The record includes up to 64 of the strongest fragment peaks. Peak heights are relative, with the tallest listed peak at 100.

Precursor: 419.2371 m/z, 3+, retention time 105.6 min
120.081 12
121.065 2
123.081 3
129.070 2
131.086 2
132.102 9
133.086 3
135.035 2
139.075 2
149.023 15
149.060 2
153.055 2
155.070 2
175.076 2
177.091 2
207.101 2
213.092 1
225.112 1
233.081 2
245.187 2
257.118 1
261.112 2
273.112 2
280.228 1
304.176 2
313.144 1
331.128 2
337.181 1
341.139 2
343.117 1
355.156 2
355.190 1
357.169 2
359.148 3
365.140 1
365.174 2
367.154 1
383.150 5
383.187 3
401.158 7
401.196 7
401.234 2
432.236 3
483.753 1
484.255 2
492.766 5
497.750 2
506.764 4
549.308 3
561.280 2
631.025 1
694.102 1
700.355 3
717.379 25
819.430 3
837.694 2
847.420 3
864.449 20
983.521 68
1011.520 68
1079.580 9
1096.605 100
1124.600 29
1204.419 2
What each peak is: 132.102 = y(1) +L; 245.187 = y(2) +L; 304.176 = b(2) +RF; 432.236 = b(3) +Q; 561.280 = b(4) +E; 717.379 = b(5) +R; 864.449 = b(6) +F; 1011.520 = b(7) +F; 1124.600 = b(8) +L; 700.355 = b(5)-NH3; 847.420 = b(6)-NH3; 497.750 = b(7)-NH3++; 983.521 = a(7); 1096.605 = a(8); 120.081 = immonium F
Best match: RFQERFFLL
Posterior probability: 99%
Not ruled out: none close
Modified residues: none
Molecular formula: C61H90N16O13
Calculated mass: 1254.6873 Da
Explained intensity: 73%
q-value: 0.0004
Protein: Arf-GAP with Rho-GAP domain, ANK repeat and PH domain-containing protein 3 (ARAP3, Q8WWN8)
Protein positions: 1243-1251
Taxon: Homo sapiens
Measured neutral mass: 1254.689 Da
Stretches of unproven order: R1-F2

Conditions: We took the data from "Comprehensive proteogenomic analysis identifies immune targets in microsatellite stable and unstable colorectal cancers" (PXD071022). The sample comes from Homo sapiens. Sample details: material: primary tumor tissue (colon); clinical group: mucinous adenocarcinoma; extract: HLA class I peptides (W6/32 immunoprecipitation). No digest: the peptides were measured without adding a protease. Instrument for these spectra: Orbitrap Ascend.